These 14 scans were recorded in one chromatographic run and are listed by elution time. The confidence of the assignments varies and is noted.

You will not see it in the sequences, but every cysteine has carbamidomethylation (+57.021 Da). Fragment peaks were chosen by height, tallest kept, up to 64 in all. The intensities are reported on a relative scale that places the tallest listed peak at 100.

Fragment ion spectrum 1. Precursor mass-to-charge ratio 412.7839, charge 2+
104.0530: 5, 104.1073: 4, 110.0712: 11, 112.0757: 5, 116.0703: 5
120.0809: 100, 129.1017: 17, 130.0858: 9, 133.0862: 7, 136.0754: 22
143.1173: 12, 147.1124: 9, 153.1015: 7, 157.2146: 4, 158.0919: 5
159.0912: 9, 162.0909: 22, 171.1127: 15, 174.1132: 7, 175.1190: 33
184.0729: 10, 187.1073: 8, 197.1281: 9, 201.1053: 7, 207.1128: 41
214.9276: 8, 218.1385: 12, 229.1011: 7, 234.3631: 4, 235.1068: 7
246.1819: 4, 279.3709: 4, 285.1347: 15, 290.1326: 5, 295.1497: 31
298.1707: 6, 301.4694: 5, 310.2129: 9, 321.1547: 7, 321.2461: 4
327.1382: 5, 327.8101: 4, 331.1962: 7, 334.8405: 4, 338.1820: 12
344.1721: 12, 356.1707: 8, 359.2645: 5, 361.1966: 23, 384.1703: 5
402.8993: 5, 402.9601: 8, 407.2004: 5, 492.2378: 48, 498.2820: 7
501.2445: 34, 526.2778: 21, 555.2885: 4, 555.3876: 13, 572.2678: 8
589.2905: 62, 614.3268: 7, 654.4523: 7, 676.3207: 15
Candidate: VAVPVLVK (90%)
Chemical formula: C40H73N9O9 | Intensity explained: 12% | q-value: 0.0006 | Stretches of unproven order: V1-A2, P4-V5
Peak identities: 147.1124 (y1), 246.1819 (y2), 359.2645 (y3), 555.3876 (y5), 654.4523 (y6), 171.1127 (b2), 129.1017 (y1-H2O), 130.0858 (y1-NH3), 153.1015 (b2-H2O), 143.1173 (a2)

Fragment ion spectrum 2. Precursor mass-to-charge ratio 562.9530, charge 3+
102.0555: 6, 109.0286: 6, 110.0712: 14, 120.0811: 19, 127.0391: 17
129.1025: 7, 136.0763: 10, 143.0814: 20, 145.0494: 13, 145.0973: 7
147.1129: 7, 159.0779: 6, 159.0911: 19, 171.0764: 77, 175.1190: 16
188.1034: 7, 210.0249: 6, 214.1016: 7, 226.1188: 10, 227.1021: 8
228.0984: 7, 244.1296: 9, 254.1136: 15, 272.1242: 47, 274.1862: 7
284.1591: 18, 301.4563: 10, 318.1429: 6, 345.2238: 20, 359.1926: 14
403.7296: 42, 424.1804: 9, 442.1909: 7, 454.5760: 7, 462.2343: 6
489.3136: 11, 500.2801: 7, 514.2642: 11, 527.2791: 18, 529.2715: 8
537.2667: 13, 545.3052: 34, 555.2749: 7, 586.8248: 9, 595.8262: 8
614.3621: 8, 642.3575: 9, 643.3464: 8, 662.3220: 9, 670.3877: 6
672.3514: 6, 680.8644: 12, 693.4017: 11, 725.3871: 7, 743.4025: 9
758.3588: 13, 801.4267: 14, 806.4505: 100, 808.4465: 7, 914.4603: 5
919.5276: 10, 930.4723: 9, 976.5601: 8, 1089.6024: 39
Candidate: SRPTSITWDGLNPDK (90%)
Chemical formula: C73H115N21O25 | Intensity explained: 13% | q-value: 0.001 | Stretches of unproven order: S1-S5, G10-N12, P13-D14
Peak identities: 147.1129 (y1), 359.1926 (y3), 643.3464 (y6), 758.3588 (y7), 529.2715 (b5), 642.3575 (b6), 743.4025 (b7), 129.1025 (y1-H2O), 244.1296 (y2-H2O), 725.3871 (b7-H2O), 614.3621 (a6), 159.0911 (W immonium)

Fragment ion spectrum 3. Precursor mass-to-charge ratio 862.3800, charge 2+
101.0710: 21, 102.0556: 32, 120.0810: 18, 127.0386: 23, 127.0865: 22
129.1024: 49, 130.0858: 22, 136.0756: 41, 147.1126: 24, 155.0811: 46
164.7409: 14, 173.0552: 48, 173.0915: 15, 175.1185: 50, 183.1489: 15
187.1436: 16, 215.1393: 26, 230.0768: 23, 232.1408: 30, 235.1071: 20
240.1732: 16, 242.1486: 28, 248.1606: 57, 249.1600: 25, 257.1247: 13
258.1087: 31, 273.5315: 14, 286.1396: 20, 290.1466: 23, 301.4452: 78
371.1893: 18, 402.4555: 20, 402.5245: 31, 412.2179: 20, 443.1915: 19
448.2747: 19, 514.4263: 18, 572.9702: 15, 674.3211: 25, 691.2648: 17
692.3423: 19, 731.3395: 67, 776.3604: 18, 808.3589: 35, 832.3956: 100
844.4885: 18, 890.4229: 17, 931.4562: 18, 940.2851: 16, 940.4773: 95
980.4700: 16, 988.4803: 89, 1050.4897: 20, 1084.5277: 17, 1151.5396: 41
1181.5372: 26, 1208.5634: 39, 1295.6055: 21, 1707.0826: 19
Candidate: AENNSGYGVTGPTWDR (90%)
Chemical formula: C73H106N22O27 | Intensity explained: 32% | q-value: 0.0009 | Stretches of unproven order: A1-N4, P12-W14
Peak identities: 175.1185 (y1), 290.1466 (y2), 674.3211 (y5), 731.3395 (y6), 832.3956 (y7), 931.4562 (y8), 988.4803 (y9), 1151.5396 (y10), 1208.5634 (y11), 1295.6055 (y12), 173.0915 (a2), 102.0556 (E immonium), 136.0756 (Y immonium)

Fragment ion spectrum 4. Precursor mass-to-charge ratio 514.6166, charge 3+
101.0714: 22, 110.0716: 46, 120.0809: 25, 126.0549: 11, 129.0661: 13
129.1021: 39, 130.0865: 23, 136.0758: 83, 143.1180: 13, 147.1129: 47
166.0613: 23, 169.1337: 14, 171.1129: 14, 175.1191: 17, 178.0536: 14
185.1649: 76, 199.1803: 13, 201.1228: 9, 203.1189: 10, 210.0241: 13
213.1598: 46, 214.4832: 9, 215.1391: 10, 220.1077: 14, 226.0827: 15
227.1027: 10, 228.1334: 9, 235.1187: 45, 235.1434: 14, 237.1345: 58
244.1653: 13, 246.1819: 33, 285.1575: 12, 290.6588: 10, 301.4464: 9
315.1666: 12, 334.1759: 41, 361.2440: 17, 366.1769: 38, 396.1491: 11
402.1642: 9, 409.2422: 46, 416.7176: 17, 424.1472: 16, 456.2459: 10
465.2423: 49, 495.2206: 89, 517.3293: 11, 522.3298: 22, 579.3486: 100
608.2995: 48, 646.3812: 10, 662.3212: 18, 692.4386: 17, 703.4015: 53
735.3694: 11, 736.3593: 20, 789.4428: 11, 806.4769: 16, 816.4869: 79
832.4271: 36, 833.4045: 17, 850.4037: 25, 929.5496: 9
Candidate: VHEELQNLGLYVK (99%)
Chemical formula: C70H112N18O21 | Intensity explained: 52% | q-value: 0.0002 | Stretches of unproven order: V1-H2
Peak identities: 147.1129 (y1), 246.1819 (y2), 409.2422 (y3), 522.3298 (y4), 579.3486 (y5), 692.4386 (y6), 806.4769 (y7), 237.1345 (b2), 366.1769 (b3), 495.2206 (b4), 608.2995 (b5), 736.3593 (b6), 850.4037 (b7), 129.1021 (y1-H2O), 130.0865 (y1-NH3), 789.4428 (y7-NH3), 143.1180 (int LG-CO), 171.1129 (int LG), 228.1334 (int NL), 285.1575 (int NLG), 334.1759 (int GLY), 396.1491 (int HEE), 101.0714 (Q immonium), 110.0716 (H immonium), 136.0758 (Y immonium)

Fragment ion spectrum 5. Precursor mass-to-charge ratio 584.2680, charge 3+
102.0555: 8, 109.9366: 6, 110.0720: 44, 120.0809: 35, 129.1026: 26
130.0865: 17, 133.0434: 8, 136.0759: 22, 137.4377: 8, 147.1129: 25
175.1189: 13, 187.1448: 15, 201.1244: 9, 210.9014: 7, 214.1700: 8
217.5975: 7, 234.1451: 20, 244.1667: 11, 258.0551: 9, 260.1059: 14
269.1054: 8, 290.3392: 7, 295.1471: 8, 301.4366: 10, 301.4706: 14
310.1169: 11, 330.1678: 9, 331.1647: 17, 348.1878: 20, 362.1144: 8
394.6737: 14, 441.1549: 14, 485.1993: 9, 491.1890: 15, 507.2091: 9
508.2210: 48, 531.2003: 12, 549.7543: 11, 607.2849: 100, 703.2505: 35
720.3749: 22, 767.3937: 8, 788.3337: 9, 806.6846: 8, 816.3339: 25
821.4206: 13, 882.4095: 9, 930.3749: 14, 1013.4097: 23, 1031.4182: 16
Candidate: FDMHGDINTIVCNSK (99%)
Chemical formula: C73H115N21O25S2 | Intensity explained: 72% | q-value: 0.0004 | Stretches of unproven order: F1-H4, G5-D6
Peak identities: 147.1129 (y1), 234.1451 (y2), 348.1878 (y3), 508.2210 (y4), 607.2849 (y5), 720.3749 (y6), 821.4206 (y7), 531.2003 (b4), 703.2505 (b6), 816.3339 (b7), 930.3749 (b8), 1031.4182 (b9), 129.1026 (y1-H2O), 130.0865 (y1-NH3), 331.1647 (y3-NH3), 491.1890 (y4-NH3), 295.1471 (y5-H2O 2+), 1013.4097 (b9-H2O), 507.2091 (b9-H2O 2+), 260.1059 (int VC), 269.1054 (int MH), 310.1169 (int HGD), 362.1144 (int CNS), 441.1549 (int DMHG), 110.0720 (H immonium), 120.0809 (F immonium), 133.0434 (C(cam) immonium)

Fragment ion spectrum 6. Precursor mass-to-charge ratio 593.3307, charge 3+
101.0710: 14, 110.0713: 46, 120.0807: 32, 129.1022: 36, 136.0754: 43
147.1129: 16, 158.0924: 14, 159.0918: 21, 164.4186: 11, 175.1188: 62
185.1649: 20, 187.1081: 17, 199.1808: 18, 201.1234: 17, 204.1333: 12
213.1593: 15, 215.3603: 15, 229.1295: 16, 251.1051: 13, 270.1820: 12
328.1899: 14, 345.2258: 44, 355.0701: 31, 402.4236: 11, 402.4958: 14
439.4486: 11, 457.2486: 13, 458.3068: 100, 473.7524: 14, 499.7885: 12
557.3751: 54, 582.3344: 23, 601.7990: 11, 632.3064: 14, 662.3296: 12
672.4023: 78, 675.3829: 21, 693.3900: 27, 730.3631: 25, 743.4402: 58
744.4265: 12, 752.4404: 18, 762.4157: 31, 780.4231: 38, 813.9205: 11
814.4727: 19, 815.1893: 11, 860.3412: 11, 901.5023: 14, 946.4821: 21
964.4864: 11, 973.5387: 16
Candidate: LLEHTVSPSAADVLVAR (99%)
Chemical formula: C78H132N22O25 | Intensity explained: 60% | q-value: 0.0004 | Stretches of unproven order: L1-V6, V15-A16
Peak identities: 175.1188 (y1), 345.2258 (y3), 458.3068 (y4), 557.3751 (y5), 672.4023 (y6), 743.4402 (y7), 814.4727 (y8), 901.5023 (y9), 499.7885 (y10 2+), 693.3900 (b6), 780.4231 (b7), 158.0924 (y1-NH3), 229.1295 (y2-NH3), 328.1899 (y6-NH3 2+), 675.3829 (b6-H2O), 762.4157 (b7-H2O), 473.7524 (b9-H2O 2+), 199.1808 (a2), 185.1649 (int VL-CO), 187.1081 (int VS), 201.1234 (int TV), 213.1593 (int VL), 110.0713 (H immonium)

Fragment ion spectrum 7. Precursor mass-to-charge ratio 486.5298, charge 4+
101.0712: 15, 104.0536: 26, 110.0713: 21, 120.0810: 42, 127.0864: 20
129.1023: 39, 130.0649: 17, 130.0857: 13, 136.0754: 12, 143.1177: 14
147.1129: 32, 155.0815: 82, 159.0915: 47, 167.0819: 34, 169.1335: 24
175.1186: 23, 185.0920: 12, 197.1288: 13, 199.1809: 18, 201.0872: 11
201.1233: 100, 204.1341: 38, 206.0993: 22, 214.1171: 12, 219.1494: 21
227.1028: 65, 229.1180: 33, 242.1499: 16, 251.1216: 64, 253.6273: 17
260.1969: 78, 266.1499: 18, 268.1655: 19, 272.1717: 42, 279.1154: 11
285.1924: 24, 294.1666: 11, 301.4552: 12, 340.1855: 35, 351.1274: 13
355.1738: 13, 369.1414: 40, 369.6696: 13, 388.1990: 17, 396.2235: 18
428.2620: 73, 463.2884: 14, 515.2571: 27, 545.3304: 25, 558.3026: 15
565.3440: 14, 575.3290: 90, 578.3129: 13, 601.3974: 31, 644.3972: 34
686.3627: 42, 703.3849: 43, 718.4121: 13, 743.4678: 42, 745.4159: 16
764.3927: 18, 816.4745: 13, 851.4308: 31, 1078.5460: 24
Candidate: ASLHVLVGRPVIWGGEPR (90%)
Chemical formula: C89H143N27O22 | Intensity explained: 10% | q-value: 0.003 | Stretches of unproven order: A1-V5, L6-V11, I12-W13, G14-E16
Peak identities: 175.1186 (y1), 272.1717 (y2), 515.2571 (y5), 718.4121 (y13 2+), 565.3440 (b11 2+), 110.0713 (H immonium), 159.0915 (W immonium)
Likely also present: MFVGGLSWDTSKK (3+, m/z 485.91): 147.1129 (y1), 279.1154 (b2), 463.2884 (y4), 578.3129 (y5), 764.3927 (y6), 851.4308 (y7), 1078.5460 (y10)

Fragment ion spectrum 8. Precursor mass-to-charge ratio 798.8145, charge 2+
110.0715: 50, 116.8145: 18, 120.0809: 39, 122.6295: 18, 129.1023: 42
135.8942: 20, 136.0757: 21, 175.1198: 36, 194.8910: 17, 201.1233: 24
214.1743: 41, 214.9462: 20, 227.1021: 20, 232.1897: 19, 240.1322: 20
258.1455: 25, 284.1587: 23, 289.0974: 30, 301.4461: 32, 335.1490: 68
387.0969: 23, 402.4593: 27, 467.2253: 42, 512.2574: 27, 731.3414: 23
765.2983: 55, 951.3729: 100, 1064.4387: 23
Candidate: EDCQIWWEDCR (90%)
Chemical formula: C67H93N19O23S2 | Intensity explained: 31% | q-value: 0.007 | Stretches of unproven order: E1-I5, W7-D9
Peak identities: 175.1198 (y1), 335.1490 (y2), 765.2983 (y5), 951.3729 (y6), 387.0969 (b3-H2O)

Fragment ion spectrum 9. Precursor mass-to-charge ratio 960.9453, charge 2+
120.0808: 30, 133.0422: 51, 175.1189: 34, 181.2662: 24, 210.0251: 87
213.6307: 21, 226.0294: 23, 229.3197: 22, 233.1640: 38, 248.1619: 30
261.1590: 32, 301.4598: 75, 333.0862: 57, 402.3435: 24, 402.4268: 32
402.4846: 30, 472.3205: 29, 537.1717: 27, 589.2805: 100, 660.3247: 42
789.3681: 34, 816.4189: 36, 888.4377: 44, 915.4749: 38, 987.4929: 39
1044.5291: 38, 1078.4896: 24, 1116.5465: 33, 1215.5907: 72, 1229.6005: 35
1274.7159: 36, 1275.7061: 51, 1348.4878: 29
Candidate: EGDDQFLEVVEAPEDTK (90%)
Chemical formula: C82H125N19O34 | Intensity explained: 24% | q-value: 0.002 | Stretches of unproven order: E1-L7, E8-V9, P13-D15, T16-K17
Peak identities: 248.1619 (y2), 589.2805 (y5), 660.3247 (y6), 789.3681 (y7), 888.4377 (y8), 1116.5465 (y10), 120.0808 (F immonium)

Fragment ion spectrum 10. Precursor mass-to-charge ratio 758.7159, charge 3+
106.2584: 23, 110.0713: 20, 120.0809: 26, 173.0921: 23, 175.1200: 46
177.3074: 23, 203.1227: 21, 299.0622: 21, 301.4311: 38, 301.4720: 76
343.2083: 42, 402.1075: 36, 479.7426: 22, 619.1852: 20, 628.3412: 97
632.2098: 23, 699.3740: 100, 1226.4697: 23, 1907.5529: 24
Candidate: TALPTSGSSTGELEMLAGEVPAR (60%)
Peak identities: 175.1200 (y1), 343.2083 (y3), 699.3740 (y7), 173.0921 (b2), 628.3412 (b7)

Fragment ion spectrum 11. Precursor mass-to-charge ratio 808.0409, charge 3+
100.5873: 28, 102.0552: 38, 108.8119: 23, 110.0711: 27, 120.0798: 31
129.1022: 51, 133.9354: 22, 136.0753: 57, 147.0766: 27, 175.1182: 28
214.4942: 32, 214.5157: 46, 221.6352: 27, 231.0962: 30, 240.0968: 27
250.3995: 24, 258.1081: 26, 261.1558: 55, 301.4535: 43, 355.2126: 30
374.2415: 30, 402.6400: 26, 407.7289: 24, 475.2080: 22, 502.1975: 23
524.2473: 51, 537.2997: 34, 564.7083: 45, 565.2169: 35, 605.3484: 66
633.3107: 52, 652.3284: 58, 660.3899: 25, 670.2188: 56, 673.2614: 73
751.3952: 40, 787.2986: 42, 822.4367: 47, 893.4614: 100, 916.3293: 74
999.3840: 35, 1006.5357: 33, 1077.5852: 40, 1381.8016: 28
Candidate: EPACDDVETEQAALAAVDYINK (90%)
Chemical formula: C102H160N26O40S | Intensity explained: 48% | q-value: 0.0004 | Stretches of unproven order: E1-V7, T9-A12, A13-L14, N21-K22
Peak identities: 261.1558 (y2), 374.2415 (y3), 537.2997 (y4), 652.3284 (y5), 751.3952 (y6), 822.4367 (y7), 893.4614 (y8), 1077.5852 (y10), 787.2986 (b7), 916.3293 (b8), 129.1022 (y1-H2O), 670.2188 (b6-H2O), 999.3840 (b9-H2O), 102.0552 (a1), 231.0962 (int ET), 240.0968 (int EQ-H2O), 258.1081 (int EQ), 136.0753 (Y immonium)

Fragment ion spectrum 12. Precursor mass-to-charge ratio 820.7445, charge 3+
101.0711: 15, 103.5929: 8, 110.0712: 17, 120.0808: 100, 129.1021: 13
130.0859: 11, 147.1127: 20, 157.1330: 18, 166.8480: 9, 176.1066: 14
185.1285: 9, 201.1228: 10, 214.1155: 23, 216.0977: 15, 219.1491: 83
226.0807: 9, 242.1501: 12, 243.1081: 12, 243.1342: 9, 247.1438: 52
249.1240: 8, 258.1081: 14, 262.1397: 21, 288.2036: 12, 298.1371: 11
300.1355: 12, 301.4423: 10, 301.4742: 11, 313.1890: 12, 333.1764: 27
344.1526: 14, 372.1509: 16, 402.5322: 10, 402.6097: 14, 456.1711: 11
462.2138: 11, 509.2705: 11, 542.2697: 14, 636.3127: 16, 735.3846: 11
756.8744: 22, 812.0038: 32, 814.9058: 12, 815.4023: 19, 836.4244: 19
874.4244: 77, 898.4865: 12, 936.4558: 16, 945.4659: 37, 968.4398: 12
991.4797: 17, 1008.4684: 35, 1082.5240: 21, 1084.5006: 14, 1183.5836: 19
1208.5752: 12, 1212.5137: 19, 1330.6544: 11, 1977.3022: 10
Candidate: VFTNQELVQAFTHAPAMLEADK (99%)
Chemical formula: C110H170N28O34S | Intensity explained: 61% | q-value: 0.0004 | Stretches of unproven order: V1-F2, T3-L7, V8-A10, P15-L18
Peak identities: 147.1127 (y1), 262.1397 (y2), 333.1764 (y3), 462.2138 (y4), 874.4244 (y8), 945.4659 (y9), 1082.5240 (y10), 1183.5836 (y11), 1330.6544 (y12), 814.9058 (y15 2+), 247.1438 (b2), 129.1021 (y1-H2O), 130.0859 (y1-NH3), 756.8744 (y14-NH3 2+), 815.4023 (b7-NH3), 991.4797 (b18-NH3 2+), 219.1491 (a2), 216.0977 (int TN), 243.1081 (int NQ), 243.1342 (int EL), 249.1240 (int FT), 258.1081 (int QE), 300.1355 (int PAM), 372.1509 (int NQE), 101.0711 (Q immonium), 110.0712 (H immonium), 120.0808 (F immonium)
Likely also present: AIQLTQSPASLAASLGDTVSITCR (3+, m/z 820.76): 185.1285 (b2), 313.1890 (b3), 636.3127 (y5), 735.3846 (y6), 836.4244 (y7)

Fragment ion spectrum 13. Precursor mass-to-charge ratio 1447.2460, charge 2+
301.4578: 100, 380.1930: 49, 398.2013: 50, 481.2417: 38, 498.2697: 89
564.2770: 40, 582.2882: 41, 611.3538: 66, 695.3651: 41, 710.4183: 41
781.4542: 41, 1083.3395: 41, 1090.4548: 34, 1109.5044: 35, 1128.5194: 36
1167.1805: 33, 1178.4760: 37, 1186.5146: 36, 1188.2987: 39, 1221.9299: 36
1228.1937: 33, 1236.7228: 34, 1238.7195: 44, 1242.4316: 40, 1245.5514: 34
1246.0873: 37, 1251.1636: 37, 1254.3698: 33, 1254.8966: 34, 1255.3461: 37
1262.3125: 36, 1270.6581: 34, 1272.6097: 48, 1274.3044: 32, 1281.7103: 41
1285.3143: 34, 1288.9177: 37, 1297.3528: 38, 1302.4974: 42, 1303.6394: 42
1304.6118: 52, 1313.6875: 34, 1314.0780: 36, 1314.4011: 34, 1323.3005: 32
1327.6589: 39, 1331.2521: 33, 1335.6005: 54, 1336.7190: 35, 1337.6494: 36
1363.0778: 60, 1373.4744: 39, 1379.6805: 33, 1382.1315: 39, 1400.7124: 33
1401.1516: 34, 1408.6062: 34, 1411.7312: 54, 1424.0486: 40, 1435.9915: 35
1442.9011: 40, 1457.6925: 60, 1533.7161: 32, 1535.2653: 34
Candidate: TGPAATTLADGAAAEALVESSEVAVIGFFK (60%)
Peak identities: 498.2697 (y4), 611.3538 (y5), 710.4183 (y6), 781.4542 (y7), 1411.7312 (y13), 398.2013 (b5), 380.1930 (b5-H2O), 481.2417 (b6-H2O), 582.2882 (b7-H2O), 695.3651 (b8-H2O)

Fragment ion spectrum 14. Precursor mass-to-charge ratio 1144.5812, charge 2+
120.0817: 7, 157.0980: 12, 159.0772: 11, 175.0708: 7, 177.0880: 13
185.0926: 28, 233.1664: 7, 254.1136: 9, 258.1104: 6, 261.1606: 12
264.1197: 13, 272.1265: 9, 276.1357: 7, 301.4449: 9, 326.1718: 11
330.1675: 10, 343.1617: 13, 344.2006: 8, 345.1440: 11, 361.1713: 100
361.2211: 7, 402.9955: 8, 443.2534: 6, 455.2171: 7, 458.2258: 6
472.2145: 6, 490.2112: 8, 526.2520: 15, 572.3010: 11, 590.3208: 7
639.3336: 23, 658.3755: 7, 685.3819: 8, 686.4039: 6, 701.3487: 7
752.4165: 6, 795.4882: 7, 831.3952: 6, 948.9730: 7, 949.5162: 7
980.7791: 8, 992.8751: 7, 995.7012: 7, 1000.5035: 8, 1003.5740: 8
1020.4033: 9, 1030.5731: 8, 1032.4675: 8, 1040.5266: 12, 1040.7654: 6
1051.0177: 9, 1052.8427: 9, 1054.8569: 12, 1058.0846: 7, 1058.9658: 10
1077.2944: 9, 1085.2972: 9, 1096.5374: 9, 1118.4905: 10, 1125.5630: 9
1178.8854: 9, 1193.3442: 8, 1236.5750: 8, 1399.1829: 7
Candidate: FLTIDIEPDIEALLSQEPSSA (90%)
Chemical formula: C102H162N22O37 | Intensity explained: 46% | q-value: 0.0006 | Stretches of unproven order: F1-L2, T3-D5, I6-Q16, S20-A21
Peak identities: 177.0880 (y2), 264.1197 (y3), 361.1713 (y4), 490.2112 (y5), 261.1606 (b2), 590.3208 (b5), 159.0772 (y2-H2O), 343.1617 (y4-H2O), 344.2006 (b3-H2O), 233.1664 (a2), 254.1136 (int PSS-H2O), 272.1265 (int PSS), 326.1718 (int PDI), 330.1675 (int TID), 345.1440 (int SQE), 443.2534 (int LTID), 455.2171 (int DIEP), 458.2258 (int LSQE), 526.2520 (int PDIEA), 639.3336 (int PDIEAL), 120.0817 (F immonium)

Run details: The sample comes from Sus scrofa domesticus. Enzyme used for proteolysis: trypsin. Fragmentation: HCD; instrument: Q Exactive HF.